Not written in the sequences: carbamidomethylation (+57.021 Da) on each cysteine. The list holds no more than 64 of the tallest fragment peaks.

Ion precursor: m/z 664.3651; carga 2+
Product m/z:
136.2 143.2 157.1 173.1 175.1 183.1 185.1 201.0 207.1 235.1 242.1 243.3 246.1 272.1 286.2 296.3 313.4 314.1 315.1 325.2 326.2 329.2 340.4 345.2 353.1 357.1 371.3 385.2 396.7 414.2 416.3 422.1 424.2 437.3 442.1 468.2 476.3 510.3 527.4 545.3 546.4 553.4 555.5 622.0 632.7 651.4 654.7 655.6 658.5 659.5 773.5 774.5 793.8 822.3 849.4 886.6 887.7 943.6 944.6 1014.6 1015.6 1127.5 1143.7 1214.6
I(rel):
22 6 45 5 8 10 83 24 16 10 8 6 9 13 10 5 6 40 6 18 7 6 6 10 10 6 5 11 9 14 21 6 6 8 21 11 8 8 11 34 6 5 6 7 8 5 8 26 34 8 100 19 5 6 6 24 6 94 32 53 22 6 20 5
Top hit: LAEAGIDIEAVAR 99%
Calculated monoisotopic mass: 1326.7143 Da
Precursor mass error: +1.0 ppm
Matched intensity: 72%
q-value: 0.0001
Species: Methylorubrum extorquens
Fragment ions: 773.5 (y(7)) | 943.6 (y(9)) | 185.1 (b(2)) | 1014.6 (y(10)) | 157.1 (a(2)) | 314.1 (b(3)) | 658.5 (y(6)) | 545.3 (y(5)) | 944.6 (y(9) M+1) | 655.6 (prec-H2O++) | 886.6 (y(8)) | 1015.6 (y(10) M+1) | 442.1 (b(5)) | 416.3 (y(4)) | 1143.7 (y(11)) | 774.5 (y(7) M+1) | 414.2 (a(5)) | 527.4 (y(5)-H2O or a(6)) | 385.2 (b(4)) | 286.2 (a(3)) | 345.2 (y(3)) | 246.1 (y(2)) | 175.1 (y(1)) | 659.5 (y(6) M+1) | 424.2 (b(5)-H2O) | 887.7 (y(8) M+1) | 555.5 (b(6)) | 546.4 (y(5) M+1) | 1214.6 (y(12)) | 296.3 (b(3)-H2O)

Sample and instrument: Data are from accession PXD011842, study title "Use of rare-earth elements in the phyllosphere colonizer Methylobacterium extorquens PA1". The sample was obtained from Methylorubrum extorquens PA1. The protease used was trypsin. Tandem mass spectra were obtained on Orbitrap Fusion by means of HCD fragmentation. Fragment masses are of low resolution, good to about 0.5 m/z.